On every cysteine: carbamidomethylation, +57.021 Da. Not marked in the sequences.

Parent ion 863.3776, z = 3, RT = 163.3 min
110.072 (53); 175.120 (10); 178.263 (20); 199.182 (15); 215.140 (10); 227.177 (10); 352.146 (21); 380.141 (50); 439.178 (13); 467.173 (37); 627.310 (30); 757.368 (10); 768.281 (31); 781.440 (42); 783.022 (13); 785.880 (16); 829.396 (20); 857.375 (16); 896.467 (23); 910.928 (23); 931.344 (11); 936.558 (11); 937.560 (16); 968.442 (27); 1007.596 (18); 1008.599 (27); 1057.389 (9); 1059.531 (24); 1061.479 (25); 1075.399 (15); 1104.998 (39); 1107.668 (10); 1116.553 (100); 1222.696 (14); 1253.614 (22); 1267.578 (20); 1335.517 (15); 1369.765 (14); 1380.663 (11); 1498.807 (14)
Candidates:
- (pyro)-QMHSWDYSGPYHGYDGFAIFAR (prob. 99%)
Modified residues: cyclisation to pyroglutamate on the N-terminus; Monoisotopic mass: 2587.1015 Da; Matched intensity: 75%; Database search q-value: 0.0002; Order not fixed by the main ion series: Q1-H3, P10-Y11, G16-A21
Labelled peaks: imm. H 110.072, y1 175.120, a3 352.146, b3 380.141, a4 439.178, b4 467.173, y11²⁺ 627.310, y13²⁺ 757.368, b6 768.281, y7 781.440, y14²⁺ 785.880, y15²⁺ 829.396, precursor-H2O³⁺ 857.375, y8 896.467, y16²⁺ 910.928, b7 931.344, y17²⁺ 968.442, b9-H2O 1057.389, y9 1059.531, y18²⁺ 1061.479, b9 1075.399, y19²⁺ 1104.998, y10 1116.553, y11 1253.614, b11 1335.517

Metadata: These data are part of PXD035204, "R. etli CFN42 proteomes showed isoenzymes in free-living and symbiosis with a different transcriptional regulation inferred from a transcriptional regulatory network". Species of origin: Rhizobium etli CFN 42. Proteolytic enzyme: trypsin. Spectra were acquired by HCD fragmentation; the instrument was LTQ.